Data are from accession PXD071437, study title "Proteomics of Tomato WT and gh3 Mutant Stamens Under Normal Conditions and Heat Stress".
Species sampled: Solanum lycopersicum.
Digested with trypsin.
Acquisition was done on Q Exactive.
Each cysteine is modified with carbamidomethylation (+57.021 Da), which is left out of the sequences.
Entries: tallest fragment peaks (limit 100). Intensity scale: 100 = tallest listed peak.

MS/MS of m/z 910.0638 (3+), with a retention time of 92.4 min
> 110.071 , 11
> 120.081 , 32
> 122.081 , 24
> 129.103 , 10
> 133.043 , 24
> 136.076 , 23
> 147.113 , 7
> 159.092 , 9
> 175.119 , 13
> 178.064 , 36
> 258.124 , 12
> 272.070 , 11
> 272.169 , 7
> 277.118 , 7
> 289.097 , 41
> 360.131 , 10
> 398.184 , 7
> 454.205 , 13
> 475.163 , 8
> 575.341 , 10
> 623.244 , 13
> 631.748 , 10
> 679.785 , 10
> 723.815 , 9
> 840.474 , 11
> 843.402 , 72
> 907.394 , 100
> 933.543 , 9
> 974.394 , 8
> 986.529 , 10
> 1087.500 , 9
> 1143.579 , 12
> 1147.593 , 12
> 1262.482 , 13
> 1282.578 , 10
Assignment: CQADAEMTHFALAFEVPGGWM(ox)SEK, 0.90
PTMs: oxidation on M21 | Elemental formula: C119H174N30O38S3 | Bond coverage: 7 of 23 | Neutral mass: 2727.170 Da | Residues the ladder does not order: C1-Q2, A5-A11, L12-A13, F14-V16, P17-E23
Peak annotations: 907.394 -> y8; 843.402 -> y8-CH4SO; 289.097 -> b2; 120.081 -> immonium F; 133.043 -> a1; 623.244 -> b11-NH3(2+); 454.205 -> y8(2+); 1262.482 -> b11; 272.070 -> b2-NH3; 110.071 -> immonium H; 129.103 -> y1-H2O; 631.748 -> b11(2+); 679.785 -> b12-NH3(2+); 360.131 -> b3; 1282.578 -> y11; 159.092 -> immonium W; 723.815 -> b13(2+); 475.163 -> b4; 277.118 -> internal FE; 398.184 -> internal PGGW; 147.113 -> y1